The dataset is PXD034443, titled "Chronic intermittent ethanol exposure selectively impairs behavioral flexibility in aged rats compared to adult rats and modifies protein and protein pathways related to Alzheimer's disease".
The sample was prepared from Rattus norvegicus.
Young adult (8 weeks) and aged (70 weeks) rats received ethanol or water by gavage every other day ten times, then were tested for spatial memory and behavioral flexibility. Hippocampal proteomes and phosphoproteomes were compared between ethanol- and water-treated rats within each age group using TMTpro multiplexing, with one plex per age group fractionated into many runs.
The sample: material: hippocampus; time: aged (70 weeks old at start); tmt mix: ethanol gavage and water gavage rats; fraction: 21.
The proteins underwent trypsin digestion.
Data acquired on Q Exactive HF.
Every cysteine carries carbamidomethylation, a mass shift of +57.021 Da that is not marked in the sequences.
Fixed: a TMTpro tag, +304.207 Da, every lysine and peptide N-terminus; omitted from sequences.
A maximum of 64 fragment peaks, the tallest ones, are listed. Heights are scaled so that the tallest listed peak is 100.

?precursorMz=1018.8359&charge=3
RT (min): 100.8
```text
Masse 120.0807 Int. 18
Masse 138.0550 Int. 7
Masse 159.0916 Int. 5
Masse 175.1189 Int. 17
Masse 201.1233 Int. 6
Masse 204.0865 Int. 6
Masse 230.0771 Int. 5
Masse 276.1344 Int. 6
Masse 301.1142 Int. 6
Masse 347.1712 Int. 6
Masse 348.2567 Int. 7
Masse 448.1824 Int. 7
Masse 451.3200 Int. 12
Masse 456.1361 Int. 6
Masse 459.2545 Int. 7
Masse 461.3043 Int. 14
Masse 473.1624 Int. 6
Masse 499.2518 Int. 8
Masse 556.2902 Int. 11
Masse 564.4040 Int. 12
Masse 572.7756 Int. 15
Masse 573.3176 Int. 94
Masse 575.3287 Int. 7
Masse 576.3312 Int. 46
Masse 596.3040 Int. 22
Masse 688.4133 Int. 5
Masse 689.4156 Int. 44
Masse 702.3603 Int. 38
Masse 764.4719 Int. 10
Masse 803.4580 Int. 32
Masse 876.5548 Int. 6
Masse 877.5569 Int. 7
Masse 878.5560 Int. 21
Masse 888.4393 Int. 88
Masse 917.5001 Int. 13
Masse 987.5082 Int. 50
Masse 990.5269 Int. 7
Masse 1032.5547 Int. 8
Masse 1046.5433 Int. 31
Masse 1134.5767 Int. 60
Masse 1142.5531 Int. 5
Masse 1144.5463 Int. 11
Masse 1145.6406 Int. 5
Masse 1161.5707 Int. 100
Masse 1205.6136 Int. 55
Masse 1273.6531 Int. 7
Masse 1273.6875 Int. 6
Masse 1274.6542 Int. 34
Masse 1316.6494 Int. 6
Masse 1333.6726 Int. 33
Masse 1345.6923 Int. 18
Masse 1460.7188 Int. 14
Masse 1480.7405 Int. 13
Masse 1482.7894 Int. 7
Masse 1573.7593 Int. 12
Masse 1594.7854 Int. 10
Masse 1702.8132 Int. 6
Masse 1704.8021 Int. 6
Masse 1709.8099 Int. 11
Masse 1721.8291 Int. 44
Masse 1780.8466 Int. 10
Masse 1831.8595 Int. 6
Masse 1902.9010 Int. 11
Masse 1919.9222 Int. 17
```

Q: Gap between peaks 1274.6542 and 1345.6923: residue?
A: Gap 71.0381: alanine (A), residue mass 71.0371.

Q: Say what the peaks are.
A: {"1161.5707": "b8", "573.3176": "y5", "888.4393": "y7", "1134.5767": "y9", "1205.6136": "y10", "987.5082": "y8", "576.3312": "b3", "689.4156": "b4", "1721.8291": "b13", "702.3603": "y6", "1274.6542": "b9", "1333.6726": "y11", "803.4580": "b5", "1046.5433": "b7", "120.0807": "imm(F)", "1345.6923": "b10", "175.1189": "y1", "461.3043": "b2", "1460.7188": "b11", "917.5001": "b6", "1480.7405": "y12", "1144.5463": "b8-NH3", "1709.8099": "y14", "1902.9010": "b15-H2O", "556.2902": "y5-NH3", "1780.8466": "y15", "1594.7854": "y13", "448.1824": "internal ADNF", "276.1344": "internal FQ", "1316.6494": "y11-NH3", "473.1624": "internal NNED", "1704.8021": "b13-NH3", "347.1712": "internal FQA", "301.1142": "internal ADN", "159.0916": "imm(W)", "230.0771": "internal DN"}

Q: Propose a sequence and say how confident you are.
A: GVDINNEDIADNFQAFVWEPAMVR
Certainty: 0.99

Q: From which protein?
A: T-complex protein 1 subunit eta (Cct7, A0A8I6AR12), residues 476 to 499.

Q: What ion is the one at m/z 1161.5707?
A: It is b8 at m/z 1161.5707: the first 8 residues (GVDINNED), charge 1+.

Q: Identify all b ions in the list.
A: b2, b3, b4, b5, b6, b7, b8, b9, b10, b11 and b13.